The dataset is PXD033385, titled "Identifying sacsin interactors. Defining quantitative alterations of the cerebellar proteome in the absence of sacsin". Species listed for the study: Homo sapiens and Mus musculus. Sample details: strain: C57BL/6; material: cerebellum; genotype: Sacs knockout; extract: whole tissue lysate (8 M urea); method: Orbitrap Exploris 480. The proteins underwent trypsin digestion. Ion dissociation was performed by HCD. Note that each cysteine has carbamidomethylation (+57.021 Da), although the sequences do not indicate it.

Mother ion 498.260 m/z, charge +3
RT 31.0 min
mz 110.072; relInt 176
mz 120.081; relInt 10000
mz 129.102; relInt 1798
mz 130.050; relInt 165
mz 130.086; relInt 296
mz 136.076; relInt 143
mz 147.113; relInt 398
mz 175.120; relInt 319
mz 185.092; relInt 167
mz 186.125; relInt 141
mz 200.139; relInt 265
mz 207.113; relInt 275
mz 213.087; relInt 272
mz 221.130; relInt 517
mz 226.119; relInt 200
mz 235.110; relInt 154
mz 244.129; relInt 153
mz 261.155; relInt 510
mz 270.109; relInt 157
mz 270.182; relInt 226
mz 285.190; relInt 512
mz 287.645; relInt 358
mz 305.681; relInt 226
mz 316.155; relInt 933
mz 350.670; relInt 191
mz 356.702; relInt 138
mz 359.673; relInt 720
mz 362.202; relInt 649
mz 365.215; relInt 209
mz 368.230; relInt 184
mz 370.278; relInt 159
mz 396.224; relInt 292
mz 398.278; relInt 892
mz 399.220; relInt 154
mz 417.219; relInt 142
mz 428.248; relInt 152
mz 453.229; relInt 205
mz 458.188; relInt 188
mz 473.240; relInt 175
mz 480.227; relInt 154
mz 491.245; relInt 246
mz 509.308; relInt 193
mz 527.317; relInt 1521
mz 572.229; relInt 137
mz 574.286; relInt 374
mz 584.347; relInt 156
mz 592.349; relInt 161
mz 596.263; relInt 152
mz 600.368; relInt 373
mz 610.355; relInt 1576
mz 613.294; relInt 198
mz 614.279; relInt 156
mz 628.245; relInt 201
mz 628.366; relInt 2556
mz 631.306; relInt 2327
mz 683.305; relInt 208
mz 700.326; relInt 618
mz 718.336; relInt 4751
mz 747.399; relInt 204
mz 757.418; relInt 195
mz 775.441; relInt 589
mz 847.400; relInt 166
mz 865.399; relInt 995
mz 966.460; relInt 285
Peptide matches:
1. KGVLETFSGT[-18.0106]ETNK	highly likely
Calculated mass: 1491.7569 Da; Intensity explained: 87%
Assignments: 147.113 is y1, 261.155 is y2, 362.202 is y3, 491.245 is y4, 574.286 is y5, 287.645 is y5²⁺, 631.306 is y6, 316.155 is y6²⁺, 718.336 is y7, 359.673 is y7²⁺, 865.399 is y8, 966.460 is y9, 186.125 is b2, 285.190 is b3, 398.278 is b4, 527.317 is b5, 628.366 is b6, 775.441 is b7, 129.102 is y1-H2O, 130.086 is y1-NH3, 244.129 is y2-NH3, 473.240 is y4-H2O, 613.294 is y6-H2O, 614.279 is y6-NH3, 700.326 is y7-H2O, 350.670 is y7-H2O²⁺, 847.400 is y8-H2O, 509.308 is b5-H2O, 610.355 is b6-H2O, 305.681 is b6-H2O²⁺, 757.418 is b7-H2O, 370.278 is a4, 600.368 is a6, 185.092 is T[-18.0106]E-CO internal, 213.087 is T[-18.0106]E internal, 270.109 is GT[-18.0106]E internal, 270.182 is GVL internal, 120.081 is immonium F